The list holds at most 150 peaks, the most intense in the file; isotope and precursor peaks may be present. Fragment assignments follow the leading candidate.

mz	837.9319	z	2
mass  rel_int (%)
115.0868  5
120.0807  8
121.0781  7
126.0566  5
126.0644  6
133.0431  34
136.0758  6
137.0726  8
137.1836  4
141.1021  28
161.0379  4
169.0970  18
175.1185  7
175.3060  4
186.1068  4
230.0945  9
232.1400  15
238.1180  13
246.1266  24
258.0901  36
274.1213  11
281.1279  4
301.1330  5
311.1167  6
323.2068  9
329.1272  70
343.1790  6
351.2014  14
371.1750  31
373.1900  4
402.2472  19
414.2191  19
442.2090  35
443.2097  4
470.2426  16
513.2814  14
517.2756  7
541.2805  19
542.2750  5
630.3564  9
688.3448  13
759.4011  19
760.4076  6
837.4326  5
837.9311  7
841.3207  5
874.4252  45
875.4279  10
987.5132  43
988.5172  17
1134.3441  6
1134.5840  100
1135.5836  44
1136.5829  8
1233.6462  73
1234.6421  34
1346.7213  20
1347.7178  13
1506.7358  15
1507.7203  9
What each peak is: 175.12 is y1 +R, 232.14 is y2 +G, 402.25 is y4 +AV, 517.28 is y5 +D, 630.36 is y6 +I, 759.40 is y7 +E, 874.43 is y8 +D, 987.51 is y9 +I, 1134.58 is y10 +F, 1233.65 is y11 +V, 1346.72 is y12 +I, 1506.74 is y13 +C(cam), 169.10 is b2 +AP, 329.13 is b3 +C(cam), 442.21 is b4 +I, 541.28 is b5 +V, 688.34 is b6 +F, 311.12 is b3-H2O, 141.10 is a2, 301.13 is a3, 414.22 is a4, 513.28 is a5, 837.93 is prec^2+, 230.09 is PC(cam)-CO internal, 246.13 is C(cam)I-CO internal, 258.09 is PC(cam) internal, 274.12 is C(cam)I internal, 371.18 is PC(cam)I internal, 373.19 is C(cam)IV internal, 470.24 is PC(cam)IV internal, 120.08 is imm F, 133.04 is imm C(cam), 443.21 is b4 isotope, 760.41 is y7 isotope, 875.43 is y8 isotope, 988.52 is y9 isotope, 1135.58 is y10 isotope, 1136.58 is y10 2nd isotope, 1234.64 is y11 isotope, 1347.72 is y12 isotope
Assignment: APC(cam)IVFIDEIDAVGR
Posterior probability: 99%
Mods: carbamidomethylation on C3 | Formula: C74H119N19O23S | Monoisotopic mass: 1673.8447 Da | Precursor error: +2.7 ppm | Bond coverage: 12 of 14 | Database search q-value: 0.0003 | Neutral mass: 1673.849 Da

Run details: Organism of origin: Physcomitrium patens. Sample conditions: material: protonema; treatment: high light; time: 1 h; mixed genotypes: wild type background (plastid roGFP2 sensor line) and gr1 knockout. Protein digestion was performed with trypsin. Acquisition details: instrument Q Exactive, fragmentation HCD.